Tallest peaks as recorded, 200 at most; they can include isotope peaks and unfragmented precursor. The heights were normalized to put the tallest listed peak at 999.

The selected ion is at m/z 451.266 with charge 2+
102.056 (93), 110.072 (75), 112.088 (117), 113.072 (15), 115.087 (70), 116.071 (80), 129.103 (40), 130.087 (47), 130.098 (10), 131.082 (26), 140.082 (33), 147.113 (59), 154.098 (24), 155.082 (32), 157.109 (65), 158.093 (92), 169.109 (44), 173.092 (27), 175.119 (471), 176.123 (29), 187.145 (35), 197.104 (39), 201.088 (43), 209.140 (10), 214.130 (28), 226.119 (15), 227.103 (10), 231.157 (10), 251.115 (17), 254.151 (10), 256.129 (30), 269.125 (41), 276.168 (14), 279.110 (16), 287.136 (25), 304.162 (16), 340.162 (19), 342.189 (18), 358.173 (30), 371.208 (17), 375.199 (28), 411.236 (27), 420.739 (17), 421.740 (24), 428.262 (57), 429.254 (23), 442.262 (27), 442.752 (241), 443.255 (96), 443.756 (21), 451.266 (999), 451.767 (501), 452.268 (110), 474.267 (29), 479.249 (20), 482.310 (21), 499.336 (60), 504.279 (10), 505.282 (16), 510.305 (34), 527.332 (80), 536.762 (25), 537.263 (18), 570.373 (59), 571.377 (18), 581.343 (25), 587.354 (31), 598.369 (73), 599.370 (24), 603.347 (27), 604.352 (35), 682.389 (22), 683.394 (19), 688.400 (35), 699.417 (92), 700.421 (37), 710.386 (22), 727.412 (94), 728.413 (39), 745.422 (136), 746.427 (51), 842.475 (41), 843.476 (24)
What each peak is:
y1 +R: 175.12
y2 +E: 304.16
y3 +A: 375.20
y4 +V: 474.27
y5 +L: 587.35
y6 +T: 688.40
y7 +G: 745.42
b2 +RG: 214.13
b4 +TL: 428.26
b5 +V: 527.33
b6 +A: 598.37
b7 +E: 727.41
y1-H2O: 157.11
y1-NH3: 158.09
y2-NH3: 287.14
y3-NH3: 358.17
b2-NH3: 197.10
b4-NH3: 411.24
b5-NH3: 510.31
b6-NH3: 581.34
b7-NH3: 710.39
a5: 499.34
a6: 570.37
a7: 699.42
precursor-H2O^2+: 442.26
precursor-NH3^2+: 442.75
precursor^2+: 451.27
internal AE-CO: 173.09
internal AE: 201.09
imm. E: 102.06
imm. R-NH3: 112.09
y1 M+1: 176.12
precursor-NH3^2+ M+1: 443.26
precursor-NH3^2+ M+2: 443.76
precursor^2+ M+1: 451.77
precursor^2+ M+2: 452.27
a6 M+1: 571.38
b6 M+1: 599.37
a7 M+1: 700.42
b7 M+1: 728.41
y7 M+1: 746.43
Top hit: RGTLVAER
Confidence: 99%
PTMs: none | Monoisotopic mass: 900.5141 Da | Precursor neutral mass: 900.517 Da

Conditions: Source species: Equus caballus. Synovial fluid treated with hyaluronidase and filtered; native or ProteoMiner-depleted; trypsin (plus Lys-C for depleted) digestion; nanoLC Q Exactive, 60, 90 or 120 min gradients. Conditions of this sample: material: synovial fluid; extract: ProteoMiner depleted. Peptides were generated by digestion with trypsin. Which instrument? Q Exactive.